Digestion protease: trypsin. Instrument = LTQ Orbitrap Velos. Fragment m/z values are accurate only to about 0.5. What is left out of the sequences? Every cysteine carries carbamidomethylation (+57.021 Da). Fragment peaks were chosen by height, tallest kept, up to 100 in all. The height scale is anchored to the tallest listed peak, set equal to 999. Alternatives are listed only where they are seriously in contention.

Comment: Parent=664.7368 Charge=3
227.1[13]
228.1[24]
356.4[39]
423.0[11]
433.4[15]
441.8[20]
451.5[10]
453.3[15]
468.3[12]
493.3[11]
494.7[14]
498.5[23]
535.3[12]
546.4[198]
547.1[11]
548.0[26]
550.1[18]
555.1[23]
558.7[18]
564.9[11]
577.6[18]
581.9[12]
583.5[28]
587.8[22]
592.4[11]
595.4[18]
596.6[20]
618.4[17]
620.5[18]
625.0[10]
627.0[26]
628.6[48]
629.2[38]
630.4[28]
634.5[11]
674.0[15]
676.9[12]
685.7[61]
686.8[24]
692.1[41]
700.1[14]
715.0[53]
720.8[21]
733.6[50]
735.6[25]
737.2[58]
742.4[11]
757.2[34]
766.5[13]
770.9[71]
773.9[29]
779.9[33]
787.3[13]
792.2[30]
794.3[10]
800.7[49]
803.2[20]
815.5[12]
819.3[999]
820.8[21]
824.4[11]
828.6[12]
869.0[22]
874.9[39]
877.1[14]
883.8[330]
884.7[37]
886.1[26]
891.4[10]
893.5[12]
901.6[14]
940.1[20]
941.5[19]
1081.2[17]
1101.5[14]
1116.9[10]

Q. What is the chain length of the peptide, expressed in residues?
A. Number of residues: 17.

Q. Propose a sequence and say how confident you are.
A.
1. ILEPGLNFLIPLLDRIR - firm

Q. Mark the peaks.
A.
- b(3), 356.4
- y(8) 2+, 498.5
- y(9) 2+, 555.1
- y(10) 2+, 628.6
- y(11) 2+, 685.7
- y(13) 2+, 770.9
- y(14) 2+, 819.3
- y(15) 2+, 883.8
- y(16) 2+, 940.1

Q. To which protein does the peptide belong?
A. Stomatin-like protein 2, mitochondrial (STOML2, A0A8V0YBI3), residues 63 to 79.

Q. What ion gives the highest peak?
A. Peak m/z 819.3 -> y(14) 2+: the last 14 residues (PGLNFLIPLLDRIR), charge 2+.

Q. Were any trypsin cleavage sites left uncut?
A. The missed-cleavage count is 1, with no cut after R15.